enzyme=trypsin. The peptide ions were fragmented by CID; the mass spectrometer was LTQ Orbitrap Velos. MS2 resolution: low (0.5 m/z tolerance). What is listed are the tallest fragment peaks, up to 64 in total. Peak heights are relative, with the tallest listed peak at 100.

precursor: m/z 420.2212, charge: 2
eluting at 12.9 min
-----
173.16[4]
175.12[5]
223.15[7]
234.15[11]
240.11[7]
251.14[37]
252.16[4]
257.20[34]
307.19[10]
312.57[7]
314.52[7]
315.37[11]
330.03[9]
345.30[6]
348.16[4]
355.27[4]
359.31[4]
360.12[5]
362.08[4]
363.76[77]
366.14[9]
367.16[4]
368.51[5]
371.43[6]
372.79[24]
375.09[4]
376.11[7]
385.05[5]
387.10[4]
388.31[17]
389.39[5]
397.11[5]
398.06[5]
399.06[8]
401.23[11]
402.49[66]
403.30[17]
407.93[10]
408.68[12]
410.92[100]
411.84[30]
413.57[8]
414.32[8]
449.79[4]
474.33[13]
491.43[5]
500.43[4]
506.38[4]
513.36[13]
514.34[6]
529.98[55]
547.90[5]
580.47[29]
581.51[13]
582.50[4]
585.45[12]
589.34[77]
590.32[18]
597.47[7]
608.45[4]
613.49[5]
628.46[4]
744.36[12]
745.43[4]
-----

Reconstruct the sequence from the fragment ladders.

The neutral mass is 838.428 Da for the 2+ precursor at m/z 420.2212.

Stepping through the y ions from the C-terminus, beginning from water plus a proton (19.018):
y1 175.12: +156.10 = R
y3 345.30: +170.18 = tentatively A + V, or G + L/I, order unknown
y4 474.33: +129.03 = E
y5 589.34: +115.01 = D
What remains between the final y ion and the whole peptide (MH+)? 250.10 = tentatively C + F, or C + M(+15.99), or H + L/I, or S + Y, order unknown

From the N-terminus, the b series, with one proton (1.007) as its origin:
b2 251.14: +250.13 = tentatively C + F, or C + M(+15.99), or H + L/I, or S + Y, order unknown
b3 366.14: +115.00 = D
b5 608.45: +242.31 = tentatively E + L/I, or K/Q + N, order unknown
From the final b ion to the full peptide (MH+, water subtracted): 212.97 = tentatively G + R, or N + V, order unknown

Joining the ladders at b 608.45 and y 345.30: 113.31 = L/I
Joining the ladders at b 608.45 and y 175.12: 56.87 = G

Sequence with mass gaps: [250.13]DELGR. Mass does not tell L from I, so L stands for either.

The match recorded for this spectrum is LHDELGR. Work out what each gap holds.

LH accounts for the 250.13 gap (calc. 250.143).
Total: 838.430 Da calculated, 838.428 Da from the precursor.

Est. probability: 0.99
Assignments:
175.12  y1
223.15  a2
251.14  b2
345.30  y3
348.16  b3-H2O
363.76  y6^2+
366.14  b3
410.92  precursor-H2O^2+
474.33  y4
589.34  y5
608.45  b5